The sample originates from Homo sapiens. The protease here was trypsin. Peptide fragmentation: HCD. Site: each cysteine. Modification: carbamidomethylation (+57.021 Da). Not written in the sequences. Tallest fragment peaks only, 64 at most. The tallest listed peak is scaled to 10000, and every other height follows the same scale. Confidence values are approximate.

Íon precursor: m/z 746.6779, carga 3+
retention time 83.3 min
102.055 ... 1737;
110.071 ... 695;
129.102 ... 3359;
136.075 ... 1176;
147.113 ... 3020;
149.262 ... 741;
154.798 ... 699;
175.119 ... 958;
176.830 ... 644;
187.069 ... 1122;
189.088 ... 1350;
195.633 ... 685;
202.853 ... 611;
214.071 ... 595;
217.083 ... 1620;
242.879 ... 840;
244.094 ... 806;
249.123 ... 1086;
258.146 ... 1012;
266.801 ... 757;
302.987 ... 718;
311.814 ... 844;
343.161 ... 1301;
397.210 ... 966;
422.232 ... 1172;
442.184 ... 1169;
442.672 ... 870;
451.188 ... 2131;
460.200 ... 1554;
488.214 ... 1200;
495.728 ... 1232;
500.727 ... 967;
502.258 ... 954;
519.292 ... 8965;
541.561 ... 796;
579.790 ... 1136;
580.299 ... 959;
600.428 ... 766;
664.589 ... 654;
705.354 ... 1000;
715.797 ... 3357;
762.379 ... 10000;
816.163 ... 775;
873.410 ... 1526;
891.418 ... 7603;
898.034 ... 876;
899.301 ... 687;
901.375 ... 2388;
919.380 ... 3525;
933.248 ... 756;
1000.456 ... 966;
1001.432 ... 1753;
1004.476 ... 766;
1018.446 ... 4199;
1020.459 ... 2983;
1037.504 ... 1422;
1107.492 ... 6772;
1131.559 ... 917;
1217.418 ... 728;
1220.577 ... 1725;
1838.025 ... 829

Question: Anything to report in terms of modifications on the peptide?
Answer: Yes. Modification list: oxidation on M5.

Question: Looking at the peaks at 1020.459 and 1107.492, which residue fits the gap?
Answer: For a gap of 87.033, the match is serine (S), with residue mass 87.032.

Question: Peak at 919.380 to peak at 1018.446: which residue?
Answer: The gap is 99.066, which matches valine (V), residue mass 99.068.

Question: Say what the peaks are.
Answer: y1 +K (147.113), y3 +FQ (422.232), y4 +P (519.292), y6 +GE (705.354), y7 +G (762.379), y8 +E (891.418), y9 +E (1020.459), y10 +S (1107.492), y11 +L (1220.577), b2 +QD (244.094), b8 (919.380), b8 2+ (460.200), b9 +V (1018.446), y1-H2O (129.102), y2-NH3 (258.146), y4-NH3 (502.258), y8-H2O (873.410), b8-H2O (901.375), b8-H2O 2+ (451.188), b9-NH3 (1001.432), b9-H2O 2+ (500.727), internal-EG (187.069), internal-TS (189.088), internal-DT (217.083), internal-DKPM[Oxidation] (488.214), Imm-E (102.055)

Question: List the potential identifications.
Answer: QDKPM[Oxidation]DTSVLSEEGGEPFQK, probability 0.99

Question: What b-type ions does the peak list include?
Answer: b2, b8 and b9.

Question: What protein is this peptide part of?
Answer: TP53-binding protein 1 (TP53BP1, Q12888), residues 388 to 407.

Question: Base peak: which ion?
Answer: mz=762.379; ion=y7; description=the last 7 residues (GGEPFQK), charge 1+

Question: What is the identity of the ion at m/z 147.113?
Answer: mz=147.113; ion=y1; description=the last residue (K), charge 1+